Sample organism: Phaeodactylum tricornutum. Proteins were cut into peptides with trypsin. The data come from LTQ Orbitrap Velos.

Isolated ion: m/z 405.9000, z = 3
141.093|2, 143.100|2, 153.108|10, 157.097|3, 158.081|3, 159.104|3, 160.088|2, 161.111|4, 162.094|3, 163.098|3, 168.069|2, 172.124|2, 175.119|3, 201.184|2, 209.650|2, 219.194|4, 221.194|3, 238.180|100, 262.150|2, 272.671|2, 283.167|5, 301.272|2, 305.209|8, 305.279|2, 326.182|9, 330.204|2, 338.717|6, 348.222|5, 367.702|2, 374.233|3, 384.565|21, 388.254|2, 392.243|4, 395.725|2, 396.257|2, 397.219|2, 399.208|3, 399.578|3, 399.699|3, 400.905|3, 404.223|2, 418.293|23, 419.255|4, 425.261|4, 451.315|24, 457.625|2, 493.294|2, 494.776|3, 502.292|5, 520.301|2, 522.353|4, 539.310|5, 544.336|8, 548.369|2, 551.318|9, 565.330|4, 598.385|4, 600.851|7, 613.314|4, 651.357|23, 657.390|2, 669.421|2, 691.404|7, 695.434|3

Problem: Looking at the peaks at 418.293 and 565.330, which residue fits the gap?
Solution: They sit 147.037 apart, and that matches methionine (M) with oxidation (residue mass 147.035).

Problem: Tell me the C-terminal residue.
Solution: R, arginine.

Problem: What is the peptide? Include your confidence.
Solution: {"[iTRAQ8plex]-LM[Oxidation]PEHLR": 0.90}

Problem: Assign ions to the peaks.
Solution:
175.119,y(1)
326.182,y(5)^2
367.702,y(6)-CH4SO^2
384.565,precursor-CH4SO^3
399.699,y(6)^2
418.293,b(1)
425.261,y(3)
565.330,b(2)
598.385,b(3)-CH4SO
651.357,y(5)

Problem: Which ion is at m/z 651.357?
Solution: It is y(5) at m/z 651.357: the last 5 residues (PEHLR), charge 1+.

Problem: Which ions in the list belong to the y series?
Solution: y1, y3, y5 and y6.